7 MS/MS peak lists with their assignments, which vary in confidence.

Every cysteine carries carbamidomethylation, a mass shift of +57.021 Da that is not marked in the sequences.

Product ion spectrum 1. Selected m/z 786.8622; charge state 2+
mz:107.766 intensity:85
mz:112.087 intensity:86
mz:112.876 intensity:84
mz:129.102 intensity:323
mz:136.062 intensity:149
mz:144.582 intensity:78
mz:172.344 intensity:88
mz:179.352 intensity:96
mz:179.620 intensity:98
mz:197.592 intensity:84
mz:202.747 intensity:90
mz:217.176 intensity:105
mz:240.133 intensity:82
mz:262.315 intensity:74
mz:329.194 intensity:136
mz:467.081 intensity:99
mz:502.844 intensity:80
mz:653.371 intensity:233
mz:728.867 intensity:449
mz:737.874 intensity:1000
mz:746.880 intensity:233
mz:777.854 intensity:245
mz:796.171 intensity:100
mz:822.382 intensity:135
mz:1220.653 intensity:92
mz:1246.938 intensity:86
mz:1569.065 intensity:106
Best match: not identified

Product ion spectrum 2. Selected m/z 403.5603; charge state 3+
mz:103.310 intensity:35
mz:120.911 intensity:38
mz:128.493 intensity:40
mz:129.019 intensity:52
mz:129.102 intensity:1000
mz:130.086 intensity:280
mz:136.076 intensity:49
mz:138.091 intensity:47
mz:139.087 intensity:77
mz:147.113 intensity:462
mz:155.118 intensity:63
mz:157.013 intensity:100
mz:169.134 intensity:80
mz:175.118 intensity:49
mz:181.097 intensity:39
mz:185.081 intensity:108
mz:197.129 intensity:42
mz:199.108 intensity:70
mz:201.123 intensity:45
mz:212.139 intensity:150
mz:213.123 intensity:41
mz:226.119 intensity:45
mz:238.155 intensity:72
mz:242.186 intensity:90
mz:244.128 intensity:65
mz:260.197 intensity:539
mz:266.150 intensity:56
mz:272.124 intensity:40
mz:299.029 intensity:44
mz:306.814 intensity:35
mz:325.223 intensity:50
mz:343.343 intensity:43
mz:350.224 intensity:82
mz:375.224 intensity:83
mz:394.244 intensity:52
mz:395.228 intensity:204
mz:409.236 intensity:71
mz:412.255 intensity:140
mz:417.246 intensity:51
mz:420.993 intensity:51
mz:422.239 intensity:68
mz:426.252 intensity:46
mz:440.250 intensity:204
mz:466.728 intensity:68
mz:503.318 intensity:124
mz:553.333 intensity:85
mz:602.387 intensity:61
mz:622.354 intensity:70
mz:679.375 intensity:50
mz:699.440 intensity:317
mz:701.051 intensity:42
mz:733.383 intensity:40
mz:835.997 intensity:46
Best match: KTS[Phospho]IPVKDIK
Certainty: possible
Next best: KT[Phospho]SIPVKDIK (possible)
Taxon: Homo sapiens
Assignments (best match): 147.113 is y1+, 260.197 is y2+, 375.224 is y3+, 503.318 is y4+, 602.387 is y5+, 699.440 is y6+, 350.224 is y6++, 129.102 is y1-H2O+, 130.086 is y1-NH3+, 242.186 is y2-H2O+, 212.139 is b2-H2O+, 213.123 is b2-NH3+, 412.255 is b4-H3PO4+, 426.252 is b8-H3PO4++, 466.728 is b8-NH3++, 169.134 is PV-CO internal, 197.129 is PV internal, 244.128 is KD internal, 325.223 is PVK internal, 440.250 is PVKD internal, 553.333 is PVKDI internal

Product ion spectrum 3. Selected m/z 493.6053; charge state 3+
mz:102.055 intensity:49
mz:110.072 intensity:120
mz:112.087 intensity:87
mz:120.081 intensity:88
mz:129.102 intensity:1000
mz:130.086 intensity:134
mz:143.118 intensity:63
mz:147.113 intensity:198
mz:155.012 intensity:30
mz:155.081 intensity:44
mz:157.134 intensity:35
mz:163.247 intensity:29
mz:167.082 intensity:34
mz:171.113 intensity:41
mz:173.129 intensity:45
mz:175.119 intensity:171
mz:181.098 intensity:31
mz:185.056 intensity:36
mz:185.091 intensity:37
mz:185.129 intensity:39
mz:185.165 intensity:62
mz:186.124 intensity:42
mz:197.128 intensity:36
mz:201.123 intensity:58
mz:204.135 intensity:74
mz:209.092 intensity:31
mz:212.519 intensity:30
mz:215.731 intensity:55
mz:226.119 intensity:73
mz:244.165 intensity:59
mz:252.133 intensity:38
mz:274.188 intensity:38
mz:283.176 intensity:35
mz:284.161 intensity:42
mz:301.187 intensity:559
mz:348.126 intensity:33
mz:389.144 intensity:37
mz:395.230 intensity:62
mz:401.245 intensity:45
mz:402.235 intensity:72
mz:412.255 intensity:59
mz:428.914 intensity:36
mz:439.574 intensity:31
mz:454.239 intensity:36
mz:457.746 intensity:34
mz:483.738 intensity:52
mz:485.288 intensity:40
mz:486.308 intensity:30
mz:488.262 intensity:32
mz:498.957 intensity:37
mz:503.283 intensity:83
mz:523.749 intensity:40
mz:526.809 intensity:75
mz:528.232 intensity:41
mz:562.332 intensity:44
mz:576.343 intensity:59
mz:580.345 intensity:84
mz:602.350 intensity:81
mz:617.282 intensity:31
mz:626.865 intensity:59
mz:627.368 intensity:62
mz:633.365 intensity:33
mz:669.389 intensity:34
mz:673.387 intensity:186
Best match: KTVT[Phospho]PAKAVTTPGK
Certainty: confident
Next best: none in contention
Calculated mass: 1477.7905 Da
Cleavages seen: 9 of 13
Taxon: Homo sapiens
Assignments: 147.113 is y1+, 204.135 is y2+, 301.187 is y3+, 402.235 is y4+, 503.283 is y5+, 602.350 is y6+, 673.387 is y7+, 401.245 is y8++, 485.288 is y10++, 129.102 is y1-H2O+, 130.086 is y1-NH3+, 186.124 is y2-H2O+, 283.176 is y3-H2O+, 284.161 is y3-NH3+, 526.809 is y11-H3PO4++, 576.343 is y12-H3PO4++, 626.865 is y13-H3PO4++, 412.255 is b4-H3PO4+, 580.345 is b6-H3PO4+, 627.368 is y13-H3PO4++ M+1

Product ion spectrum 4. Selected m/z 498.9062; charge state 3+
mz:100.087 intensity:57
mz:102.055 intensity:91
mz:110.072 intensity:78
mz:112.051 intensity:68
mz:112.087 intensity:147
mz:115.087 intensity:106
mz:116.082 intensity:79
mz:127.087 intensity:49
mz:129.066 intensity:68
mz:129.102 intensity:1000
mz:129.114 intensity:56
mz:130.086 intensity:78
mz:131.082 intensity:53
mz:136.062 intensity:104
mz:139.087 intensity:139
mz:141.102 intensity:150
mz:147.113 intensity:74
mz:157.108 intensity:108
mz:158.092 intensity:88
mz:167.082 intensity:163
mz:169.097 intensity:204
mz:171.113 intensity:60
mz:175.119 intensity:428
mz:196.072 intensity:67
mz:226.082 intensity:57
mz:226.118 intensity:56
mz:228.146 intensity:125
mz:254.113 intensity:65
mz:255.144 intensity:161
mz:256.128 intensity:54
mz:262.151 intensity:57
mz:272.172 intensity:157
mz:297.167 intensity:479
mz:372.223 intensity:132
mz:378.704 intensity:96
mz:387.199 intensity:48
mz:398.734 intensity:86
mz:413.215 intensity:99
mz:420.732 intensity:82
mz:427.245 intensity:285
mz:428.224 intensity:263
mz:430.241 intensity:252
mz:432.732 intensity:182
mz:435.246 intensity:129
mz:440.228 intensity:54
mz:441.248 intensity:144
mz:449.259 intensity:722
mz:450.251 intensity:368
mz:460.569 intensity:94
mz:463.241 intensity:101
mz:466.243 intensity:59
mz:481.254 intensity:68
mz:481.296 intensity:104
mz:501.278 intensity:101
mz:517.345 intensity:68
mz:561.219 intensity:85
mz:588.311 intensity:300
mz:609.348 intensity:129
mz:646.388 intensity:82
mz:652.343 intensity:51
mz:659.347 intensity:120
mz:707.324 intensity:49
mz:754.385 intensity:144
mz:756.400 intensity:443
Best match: unassigned

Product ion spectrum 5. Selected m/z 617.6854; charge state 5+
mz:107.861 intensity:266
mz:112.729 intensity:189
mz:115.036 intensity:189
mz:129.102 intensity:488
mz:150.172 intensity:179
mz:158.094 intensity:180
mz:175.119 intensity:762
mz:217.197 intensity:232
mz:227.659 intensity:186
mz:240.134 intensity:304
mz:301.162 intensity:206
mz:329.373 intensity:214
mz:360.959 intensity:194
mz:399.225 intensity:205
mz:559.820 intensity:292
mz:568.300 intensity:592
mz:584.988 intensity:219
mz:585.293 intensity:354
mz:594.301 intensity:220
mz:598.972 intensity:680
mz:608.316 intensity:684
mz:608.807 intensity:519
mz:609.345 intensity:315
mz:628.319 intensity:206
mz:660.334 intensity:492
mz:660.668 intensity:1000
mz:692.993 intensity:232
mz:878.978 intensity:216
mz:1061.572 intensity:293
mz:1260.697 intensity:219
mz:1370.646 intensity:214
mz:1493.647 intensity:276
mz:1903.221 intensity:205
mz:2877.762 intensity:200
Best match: unidentified

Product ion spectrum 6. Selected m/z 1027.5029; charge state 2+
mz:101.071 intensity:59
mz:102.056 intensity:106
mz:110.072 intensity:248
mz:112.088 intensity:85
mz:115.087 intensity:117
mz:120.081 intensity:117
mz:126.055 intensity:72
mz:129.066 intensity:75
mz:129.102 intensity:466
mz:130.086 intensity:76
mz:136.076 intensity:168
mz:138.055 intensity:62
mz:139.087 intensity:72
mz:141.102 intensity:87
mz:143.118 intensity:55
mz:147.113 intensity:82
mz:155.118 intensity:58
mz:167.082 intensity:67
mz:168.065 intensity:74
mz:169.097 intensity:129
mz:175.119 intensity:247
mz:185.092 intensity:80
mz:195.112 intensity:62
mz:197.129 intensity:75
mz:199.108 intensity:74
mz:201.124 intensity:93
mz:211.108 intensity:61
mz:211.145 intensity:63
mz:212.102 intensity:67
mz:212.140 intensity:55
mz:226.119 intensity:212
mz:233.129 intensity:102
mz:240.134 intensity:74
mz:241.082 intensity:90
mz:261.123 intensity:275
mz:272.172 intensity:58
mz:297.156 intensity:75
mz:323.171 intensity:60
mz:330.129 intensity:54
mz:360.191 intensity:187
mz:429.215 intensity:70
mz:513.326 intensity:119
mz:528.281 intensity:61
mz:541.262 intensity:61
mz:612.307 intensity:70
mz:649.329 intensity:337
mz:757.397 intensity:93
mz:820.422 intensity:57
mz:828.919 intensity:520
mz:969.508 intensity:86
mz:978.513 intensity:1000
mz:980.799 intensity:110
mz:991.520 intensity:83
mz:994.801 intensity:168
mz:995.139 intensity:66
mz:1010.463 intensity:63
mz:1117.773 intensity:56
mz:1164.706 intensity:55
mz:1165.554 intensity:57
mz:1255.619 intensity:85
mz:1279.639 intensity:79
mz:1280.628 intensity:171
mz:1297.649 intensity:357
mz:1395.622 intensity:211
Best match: unknown

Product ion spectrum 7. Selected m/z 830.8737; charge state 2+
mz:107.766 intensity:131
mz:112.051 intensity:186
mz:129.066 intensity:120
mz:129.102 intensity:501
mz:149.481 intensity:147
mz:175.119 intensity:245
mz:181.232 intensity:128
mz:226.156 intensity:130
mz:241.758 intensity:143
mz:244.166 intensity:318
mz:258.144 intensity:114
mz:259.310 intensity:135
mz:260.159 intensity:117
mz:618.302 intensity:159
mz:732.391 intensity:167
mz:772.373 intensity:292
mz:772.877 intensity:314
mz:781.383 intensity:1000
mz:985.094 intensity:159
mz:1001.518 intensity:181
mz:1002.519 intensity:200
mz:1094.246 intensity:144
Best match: no peptide assigned

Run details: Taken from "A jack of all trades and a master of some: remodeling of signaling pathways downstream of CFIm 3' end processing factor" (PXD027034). Organism of origin: Homo sapiens. The study examines the signalling pathways downstream of the mammalian 3' end processing factor CFIm. Human cell lines with siRNA knockdown or stable overexpression of CFIm25 (NUDT21) or CFIm68 (CPSF6) were profiled by multi-omics, including TMT-labelled proteome and phosphoproteome analysis. These runs are phosphopeptide-enriched TMT pools that each combine several conditions. The data come from Q Exactive HF.